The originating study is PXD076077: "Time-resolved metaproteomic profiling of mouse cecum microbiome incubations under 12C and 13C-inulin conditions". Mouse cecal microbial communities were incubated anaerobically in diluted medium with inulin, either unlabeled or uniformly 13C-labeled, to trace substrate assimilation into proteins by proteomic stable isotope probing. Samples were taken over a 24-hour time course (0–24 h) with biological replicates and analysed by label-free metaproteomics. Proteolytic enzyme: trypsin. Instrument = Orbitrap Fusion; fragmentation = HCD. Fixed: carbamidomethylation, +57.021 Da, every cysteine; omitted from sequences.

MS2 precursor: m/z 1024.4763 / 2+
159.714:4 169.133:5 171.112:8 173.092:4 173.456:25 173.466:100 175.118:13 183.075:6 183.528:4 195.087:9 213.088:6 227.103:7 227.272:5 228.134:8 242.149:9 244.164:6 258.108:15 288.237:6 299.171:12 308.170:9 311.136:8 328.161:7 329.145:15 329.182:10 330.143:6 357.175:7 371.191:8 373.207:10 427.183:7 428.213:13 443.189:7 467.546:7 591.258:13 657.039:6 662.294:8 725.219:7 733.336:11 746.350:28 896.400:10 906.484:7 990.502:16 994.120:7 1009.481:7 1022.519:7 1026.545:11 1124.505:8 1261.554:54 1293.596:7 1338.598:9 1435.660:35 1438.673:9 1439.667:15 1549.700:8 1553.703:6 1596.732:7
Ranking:
#1 AVQEANPDVDIYAAAEDEK (0.99)
Chemical formula: C87H134N22O35 | Monoisotopic mass: 2046.9382 Da | Error: -0.1 ppm | Bond coverage: 12 of 18 | Measured neutral mass: 2046.938 Da | Order taken from the database: A1-V2, D8-V9, A15-K19
Fragment assignments:
1435.660,y13
329.145,internal QEA
1439.667,b14-18
428.213,b4
591.258,y5
299.171,b3
733.336,y7
896.400,y8
1338.598,y12
171.112,b2
1549.700,y14
662.294,y6
311.136,internal QEA-18
1124.505,y10
357.175,internal VQE
443.189,internal QEAN
427.183,internal PDVD
1009.481,y9